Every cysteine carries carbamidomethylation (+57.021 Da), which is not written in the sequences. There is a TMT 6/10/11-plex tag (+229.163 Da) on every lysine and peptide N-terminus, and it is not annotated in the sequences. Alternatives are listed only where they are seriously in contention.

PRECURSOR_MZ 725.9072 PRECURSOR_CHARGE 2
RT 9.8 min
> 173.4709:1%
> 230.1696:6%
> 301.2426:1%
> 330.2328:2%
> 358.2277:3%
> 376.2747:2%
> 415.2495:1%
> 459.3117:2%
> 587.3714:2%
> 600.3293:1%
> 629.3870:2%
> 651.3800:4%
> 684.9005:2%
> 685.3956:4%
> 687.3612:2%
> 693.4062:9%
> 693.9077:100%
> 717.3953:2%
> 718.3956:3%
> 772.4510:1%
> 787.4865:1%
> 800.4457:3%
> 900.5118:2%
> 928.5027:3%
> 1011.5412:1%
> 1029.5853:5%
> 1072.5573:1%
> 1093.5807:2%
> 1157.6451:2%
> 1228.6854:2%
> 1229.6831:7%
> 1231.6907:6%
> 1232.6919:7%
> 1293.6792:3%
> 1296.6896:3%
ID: QGGQSLQM(ox)K
Posterior probability: 90%
Theoretical neutral mass: 1449.8015 Da | Precursor mass error: -1.2 ppm | Matched intensity: 71% | Source protein: Obg-like ATPase 1 (CTHT_0053310, G0SDX2) | Protein positions: 310-318 | Protein's organism: Chaetomium thermophilum
Fragment annotation:
> 173.4709:1% <?>
> 230.1696:6% <whole tag>
> 301.2426:1% <?>
> 330.2328:2% <a1>
> 358.2277:3% <b1>
> 376.2747:2% <y1>
> 415.2495:1% <b2>
> 459.3117:2% <y2-CH4SO>
> 587.3714:2% <y3-CH4SO>
> 600.3293:1% <b4>
> 629.3870:2% <?>
> 651.3800:4% <?>
> 684.9005:2% <?>
> 685.3956:4% <?>
> 687.3612:2% <b5>
> 693.4062:9% <?>
> 693.9077:100% <prec-CH4SO^2>
> 717.3953:2% <prec-NH3^2>
> 718.3956:3% <?>
> 772.4510:1% <a6>
> 787.4865:1% <y5-CH4SO>
> 800.4457:3% <b6>
> 900.5118:2% <a7>
> 928.5027:3% <b7>
> 1011.5412:1% <b8-CH4SO>
> 1029.5853:5% <y8-CH4SO>
> 1072.5573:1% <?>
> 1093.5807:2% <y8>
> 1157.6451:2% <?>
> 1228.6854:2% <?>
> 1229.6831:7% <?>
> 1231.6907:6% <?>
> 1232.6919:7% <?>
> 1293.6792:3% <?>
> 1296.6896:3% <?>

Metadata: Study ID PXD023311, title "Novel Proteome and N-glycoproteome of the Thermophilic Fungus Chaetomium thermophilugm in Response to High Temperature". The sample was obtained from Thermochaetoides thermophila. Sample details: strain: CGMCC 3.17990; material: mycelium; medium: CCM medium; time: 3 days growth; temperature: 30, 50 and 55 °C mixed in one TMT set; fraction: 13. Peptides were produced with trypsin as the protease. Fragment spectra were generated by HCD and measured on Q Exactive Plus.